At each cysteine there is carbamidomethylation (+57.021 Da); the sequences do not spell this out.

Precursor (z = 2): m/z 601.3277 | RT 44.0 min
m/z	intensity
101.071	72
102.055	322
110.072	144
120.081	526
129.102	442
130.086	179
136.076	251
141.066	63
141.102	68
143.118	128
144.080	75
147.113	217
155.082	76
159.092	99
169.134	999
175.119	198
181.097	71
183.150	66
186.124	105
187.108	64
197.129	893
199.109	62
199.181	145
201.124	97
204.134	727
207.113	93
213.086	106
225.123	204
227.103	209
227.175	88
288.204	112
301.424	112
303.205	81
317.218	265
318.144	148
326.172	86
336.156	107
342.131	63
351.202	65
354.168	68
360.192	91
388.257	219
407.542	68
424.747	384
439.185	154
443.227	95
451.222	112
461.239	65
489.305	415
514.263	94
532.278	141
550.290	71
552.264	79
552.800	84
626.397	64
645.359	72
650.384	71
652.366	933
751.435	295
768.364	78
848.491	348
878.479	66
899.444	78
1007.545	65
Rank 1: (-17.03)-QLEPVYTALGK
ID confidence: very high, 99%
Other possibilities: nothing close
Molecular formula: C56H88N12O17
Error: +1.5 ppm
Cleavages seen: 9 of 10
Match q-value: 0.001
Source protein: Protein disulfide-isomerase (PDIA4, F6WGL8)
Measured neutral mass: 1200.641 Da
Residues whose order the peaks leave open: Q1-L2
Peak labels: [(101.071, "imm Q"), (102.055, "imm E"), (129.102, "y1-H2O"), (130.086, "y1-NH3"), (136.076, "imm Y"), (147.113, "y1"), (186.124, "y2-H2O"), (187.108, "y2-NH3"), (197.129, "a2"), (199.109, "internal EP-CO"), (204.134, "y2"), (207.113, "b2-H2O"), (225.123, "b2"), (227.103, "internal EP"), (317.218, "y3"), (326.172, "a3"), (336.156, "b3-H2O"), (354.168, "b3"), (360.192, "internal PVY"), (388.257, "y4"), (424.747, "y8 2+"), (451.222, "b4"), (461.239, "internal PVYT"), (489.305, "y5"), (532.278, "b5-H2O"), (550.290, "b5"), (645.359, "internal PVYTAL"), (652.366, "y6"), (751.435, "y7"), (848.491, "y8")]

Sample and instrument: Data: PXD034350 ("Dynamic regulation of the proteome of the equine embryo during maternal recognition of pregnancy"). Source species: Equus caballus. Sample conditions: material: embryo (conceptus). Cleaved with trypsin. Fragmentation by HCD; spectra measured on Q Exactive HF.